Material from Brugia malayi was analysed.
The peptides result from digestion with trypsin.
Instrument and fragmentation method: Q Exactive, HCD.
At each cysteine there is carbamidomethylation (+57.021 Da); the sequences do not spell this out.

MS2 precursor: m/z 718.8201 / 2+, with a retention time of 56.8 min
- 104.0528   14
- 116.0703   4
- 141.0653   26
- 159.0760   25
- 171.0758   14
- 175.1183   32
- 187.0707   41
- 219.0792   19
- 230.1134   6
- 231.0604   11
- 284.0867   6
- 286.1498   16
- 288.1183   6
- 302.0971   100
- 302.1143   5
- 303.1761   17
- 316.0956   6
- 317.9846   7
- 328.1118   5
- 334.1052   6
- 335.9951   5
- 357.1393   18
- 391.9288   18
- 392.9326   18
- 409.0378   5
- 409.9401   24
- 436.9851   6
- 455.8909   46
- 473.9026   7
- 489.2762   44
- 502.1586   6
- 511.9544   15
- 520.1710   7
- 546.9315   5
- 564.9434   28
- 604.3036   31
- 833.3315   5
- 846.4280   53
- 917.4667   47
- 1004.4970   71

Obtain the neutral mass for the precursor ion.
M = (m/z − 1.00728) × 2 = 1435.626 Da.

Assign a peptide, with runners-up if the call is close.
1. ADDMSAELDSVQR	0.99

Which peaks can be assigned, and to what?
- 302.0971: b_3
- 1004.4970: y_9
- 846.4280: y_7
- 917.4667: y_8
- 489.2762: y_4
- 187.0707: b_2
- 175.1183: y_1
- 604.3036: y_5
- 159.0760: a_2
- 219.0792: int(MS)
- 303.1761: y_2
- 286.1498: y_2-NH3
- 104.0528: M immonium
- 231.0604: int(DD)
- 520.1710: b_5
- 334.1052: int(DMS)
- 288.1183: int(SAE)
- 502.1586: b_5-H2O
- 316.0956: int(DMS-H2O)
- 284.0867: b_3-H2O
- 833.3315: b_8

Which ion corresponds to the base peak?
m/z 302.0971 is identified as b_3, representing the first 3 residues (ADD), charge 1+.

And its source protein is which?
Bm3307 (bma-unc-54.1, A0A0H5S2M8), residues 1453 to 1465; number of other genes with the same peptide: 1.

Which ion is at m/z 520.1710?
That peak, m/z 520.1710, is b_5: the first 5 residues (ADDMS), charge 1+.